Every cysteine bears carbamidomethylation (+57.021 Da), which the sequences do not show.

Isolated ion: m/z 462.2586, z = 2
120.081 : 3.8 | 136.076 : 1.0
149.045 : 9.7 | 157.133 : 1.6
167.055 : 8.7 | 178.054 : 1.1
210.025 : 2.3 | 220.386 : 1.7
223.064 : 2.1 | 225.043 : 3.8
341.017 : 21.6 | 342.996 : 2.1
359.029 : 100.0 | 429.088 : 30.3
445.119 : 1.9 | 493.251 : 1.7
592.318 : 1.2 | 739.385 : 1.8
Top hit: LAFVFNGR (90%)
Modified residues: none | Molecular formula: C44H66N12O10 | Theoretical neutral mass: 922.5025 Da | Precursor mass error: +0.2 ppm | Explained intensity: 5% | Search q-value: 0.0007 | Neutral mass: 922.503 Da | Order not shown by the fragments: L1-A2, F5-R8
Annotated peaks:
m/z 493.251: y4
m/z 592.318: y5
m/z 739.385: y6
m/z 157.133: a2
m/z 120.081: F immonium

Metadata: Proteolytic enzyme: trypsin. Instrument | Orbitrap Fusion. Note that fragments of known charge are reported as if singly charged.